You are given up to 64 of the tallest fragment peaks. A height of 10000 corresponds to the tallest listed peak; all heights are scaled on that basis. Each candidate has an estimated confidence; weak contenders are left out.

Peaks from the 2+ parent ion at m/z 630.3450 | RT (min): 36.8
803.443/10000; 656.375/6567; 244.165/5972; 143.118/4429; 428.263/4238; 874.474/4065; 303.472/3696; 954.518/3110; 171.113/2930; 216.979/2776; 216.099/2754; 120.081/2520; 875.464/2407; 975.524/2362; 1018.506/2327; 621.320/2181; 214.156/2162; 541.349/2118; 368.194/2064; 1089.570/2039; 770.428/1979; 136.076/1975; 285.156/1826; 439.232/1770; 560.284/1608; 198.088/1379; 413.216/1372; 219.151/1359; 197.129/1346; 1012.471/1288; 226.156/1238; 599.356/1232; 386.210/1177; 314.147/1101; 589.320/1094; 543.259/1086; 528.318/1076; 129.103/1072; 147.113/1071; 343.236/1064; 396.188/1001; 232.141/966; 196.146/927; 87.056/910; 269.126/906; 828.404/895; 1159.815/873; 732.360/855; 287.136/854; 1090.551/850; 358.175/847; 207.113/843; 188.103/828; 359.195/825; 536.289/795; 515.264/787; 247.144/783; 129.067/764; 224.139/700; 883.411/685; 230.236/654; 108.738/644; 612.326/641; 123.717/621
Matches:
1. AVNTAFGAGQVPK 90%
Formula: C56H90N16O17
Theoretical neutral mass: 1258.6670 Da
Intensity explained: 57%
Cleavages seen: 10 of 12
Neutral mass: 1258.675 Da
Order taken from the database: A1-V2, G9-Q10
Peak labels:
803.443/10000 = y8; 656.375/6567 = y7; 244.165/5972 = y2; 143.118/4429 = a2; 428.263/4238 = unassigned; 874.474/4065 = y9; 303.472/3696 = unassigned; 954.518/3110 = unassigned; 171.113/2930 = b2; 216.979/2776 = unassigned; 216.099/2754 = internal NT; 120.081/2520 = imm. F; 875.464/2407 = unassigned; 975.524/2362 = y10; 1018.506/2327 = unassigned; 621.320/2181 = unassigned; 214.156/2162 = unassigned; 541.349/2118 = unassigned; 368.194/2064 = b4-H2O; 1089.570/2039 = y11; 770.428/1979 = unassigned; 136.076/1975 = unassigned; 285.156/1826 = b3; 439.232/1770 = b5-H2O; 560.284/1608 = unassigned; 198.088/1379 = internal NT-H2O; 413.216/1372 = unassigned; 219.151/1359 = unassigned; 197.129/1346 = internal VP; 1012.471/1288 = unassigned; 226.156/1238 = y2-H2O; 599.356/1232 = y6; 386.210/1177 = b4; 314.147/1101 = internal GAGQ; 589.320/1094 = unassigned; 543.259/1086 = unassigned; 528.318/1076 = y5; 129.103/1072 = y1-H2O; 147.113/1071 = y1; 343.236/1064 = y3; 396.188/1001 = unassigned; 232.141/966 = unassigned; 196.146/927 = unassigned; 87.056/910 = imm. N; 269.126/906 = internal NTA-H2O; 828.404/895 = unassigned; 1159.815/873 = unassigned; 732.360/855 = b8; 287.136/854 = internal NTA; 1090.551/850 = unassigned; 358.175/847 = unassigned; 207.113/843 = unassigned; 188.103/828 = internal NT-CO; 359.195/825 = unassigned; 536.289/795 = y11-H2O++; 515.264/787 = unassigned; 247.144/783 = unassigned; 129.067/764 = internal GA; 224.139/700 = unassigned; 883.411/685 = unassigned; 230.236/654 = unassigned; 108.738/644 = unassigned; 612.326/641 = unassigned; 123.717/621 = unassigned

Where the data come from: Organism of origin: Drosophila melanogaster. Protease used: trypsin. These are HCD spectra acquired on Q Exactive HF.